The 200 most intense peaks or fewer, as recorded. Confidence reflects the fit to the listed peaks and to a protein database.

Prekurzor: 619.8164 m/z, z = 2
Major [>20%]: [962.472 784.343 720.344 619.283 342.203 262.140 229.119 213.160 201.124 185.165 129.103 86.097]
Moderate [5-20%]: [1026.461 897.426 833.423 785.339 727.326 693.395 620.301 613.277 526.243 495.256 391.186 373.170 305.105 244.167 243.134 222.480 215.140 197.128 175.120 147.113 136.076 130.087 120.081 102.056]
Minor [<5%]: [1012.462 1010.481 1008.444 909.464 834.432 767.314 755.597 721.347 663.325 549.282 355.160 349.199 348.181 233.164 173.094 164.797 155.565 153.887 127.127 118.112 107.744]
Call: LVEIGNSGM[Oxidation]FR
Posterior probability: 99%
Close rivals: none found
PTMs: oxidation on M9; Elemental formula: C53H87N15O17S; Theoretical neutral mass: 1237.6125 Da; Precursor error: +4.6 ppm; Intensity explained: 70%; Backbone bonds with an ion: 7 of 10; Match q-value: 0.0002; Protein match: Phenylalanine--tRNA ligase alpha subunit (SMACR_09396, A0A8S8ZH54); Location: 449-459; Taxon: Sordaria macrospora
Ion assignments:
86.097  imm L/I
102.056  imm E
120.081  imm F
175.120  y1
185.165  a2
201.124  VE-CO internal
213.160  b2
215.140  EI-CO internal
229.119  VE internal
243.134  EI internal
342.203  b3
355.160  y6-H2O^2+
526.243  y4
549.282  y5-CH4SO
613.277  y5
663.325  y6-CH4SO
720.344  y7-CH4SO
721.347  y7-CH4SO isotope
727.326  y6
767.314  y7-NH3
784.343  y7
833.423  y8-CH4SO
834.432  y8-CH4SO isotope
897.426  y8
962.472  y9-CH4SO
1026.461  y9

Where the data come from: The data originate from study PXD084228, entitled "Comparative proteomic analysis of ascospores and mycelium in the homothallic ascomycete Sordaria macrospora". Sample from Sordaria macrospora. The sample: genotype: wild type; medium: SWG medium. Proteins were cut into peptides with trypsin. Spectra were acquired by HCD fragmentation; the instrument was Q Exactive HF.